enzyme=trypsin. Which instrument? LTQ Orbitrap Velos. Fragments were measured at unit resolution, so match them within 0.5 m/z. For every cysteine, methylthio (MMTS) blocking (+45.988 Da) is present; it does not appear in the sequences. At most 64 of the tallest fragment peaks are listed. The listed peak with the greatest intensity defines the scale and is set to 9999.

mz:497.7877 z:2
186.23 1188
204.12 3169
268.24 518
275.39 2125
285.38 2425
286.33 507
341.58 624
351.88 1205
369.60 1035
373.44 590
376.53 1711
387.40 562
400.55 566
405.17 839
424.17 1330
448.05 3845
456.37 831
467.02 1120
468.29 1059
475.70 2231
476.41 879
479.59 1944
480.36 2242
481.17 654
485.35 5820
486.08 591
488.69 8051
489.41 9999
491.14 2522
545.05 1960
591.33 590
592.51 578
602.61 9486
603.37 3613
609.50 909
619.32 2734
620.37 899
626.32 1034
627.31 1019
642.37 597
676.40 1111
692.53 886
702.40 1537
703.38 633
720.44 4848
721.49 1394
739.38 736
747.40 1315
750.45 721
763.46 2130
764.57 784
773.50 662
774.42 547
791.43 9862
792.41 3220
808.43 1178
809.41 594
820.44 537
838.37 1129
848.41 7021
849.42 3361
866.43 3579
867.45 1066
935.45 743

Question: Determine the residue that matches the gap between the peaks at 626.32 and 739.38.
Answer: Gap of 113.06 observed, consistent with residue mass 113.08 for leucine or isoleucine (L/I).

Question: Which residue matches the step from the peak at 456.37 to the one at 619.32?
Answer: The separation is 162.95, consistent with tyrosine (Y) at residue mass 163.06.

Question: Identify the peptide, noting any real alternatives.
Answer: RVISYTAGK (firm, 99%)

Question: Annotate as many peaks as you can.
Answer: 204.12 y2, 456.37 b4, 488.69 precursor-H2O²⁺, 591.33 a5, 619.32 b5, 620.37 b5 isotope, 626.32 y6, 702.40 b6-H2O, 720.44 b6, 721.49 b6 isotope, 739.38 y7, 763.46 a7, 773.50 b7-H2O, 791.43 b7, 792.41 b7 isotope, 838.37 y8, 848.41 b8, 849.42 b8 isotope

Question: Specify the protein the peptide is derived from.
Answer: Cuticular protein (BEMITA_LOCUS6407, A0A9P0AA64), residues 79 to 87.